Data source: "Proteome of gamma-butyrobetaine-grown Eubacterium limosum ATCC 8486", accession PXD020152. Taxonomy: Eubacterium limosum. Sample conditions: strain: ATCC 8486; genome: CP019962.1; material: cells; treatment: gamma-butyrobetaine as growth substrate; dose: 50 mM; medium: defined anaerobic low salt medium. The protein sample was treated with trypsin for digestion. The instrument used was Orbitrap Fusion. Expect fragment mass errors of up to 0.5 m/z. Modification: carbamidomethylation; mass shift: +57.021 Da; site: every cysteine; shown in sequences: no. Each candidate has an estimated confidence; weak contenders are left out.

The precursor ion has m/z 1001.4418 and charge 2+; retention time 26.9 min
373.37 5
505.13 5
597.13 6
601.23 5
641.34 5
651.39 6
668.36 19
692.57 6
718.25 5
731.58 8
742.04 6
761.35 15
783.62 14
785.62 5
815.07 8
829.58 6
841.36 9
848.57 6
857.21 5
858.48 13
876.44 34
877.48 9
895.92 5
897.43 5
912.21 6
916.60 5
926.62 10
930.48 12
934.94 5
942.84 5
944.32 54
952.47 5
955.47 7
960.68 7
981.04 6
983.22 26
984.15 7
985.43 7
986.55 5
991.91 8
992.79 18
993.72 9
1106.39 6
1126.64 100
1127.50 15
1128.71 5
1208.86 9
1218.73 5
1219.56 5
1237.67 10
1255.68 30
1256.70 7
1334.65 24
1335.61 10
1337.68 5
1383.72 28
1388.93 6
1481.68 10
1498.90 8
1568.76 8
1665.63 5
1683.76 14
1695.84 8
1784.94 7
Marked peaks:
668.36  y6
783.62  y7 +D
930.48  y8 +F
1126.64  y10 +PV
1255.68  y11 +E
1383.72  y12 +K
692.57  y12(2+)
1498.90  y13 +D
944.32  y16(2+) +MQE
876.44  b7
1334.65  b11
1568.76  b13 +AY
1683.76  b14 +D
1784.94  b15 +T
651.39  y6-NH3
1237.67  y11-H2O
1481.68  y13-NH3
601.23  b5-H2O
858.48  b7-H2O
955.47  b8-H2O
1665.63  b14-H2O
848.57  a7
992.79  prec-H2O(2+)
877.48  b7 isotope
1127.50  y10 isotope
1256.70  y11 isotope
1335.61  b11 isotope
Putative IDs:
#1 DMQEDKEPVFDAYDTAK [99%]
Chemical formula: C86H128N20O33S; Calculated monoisotopic mass: 2000.8673 Da; Matched intensity: 65%; Bond coverage: 11 of 16; Observed mass: 2000.869 Da; Order taken from the database: M2-E4, P8-V9, A12-Y13, A16-K17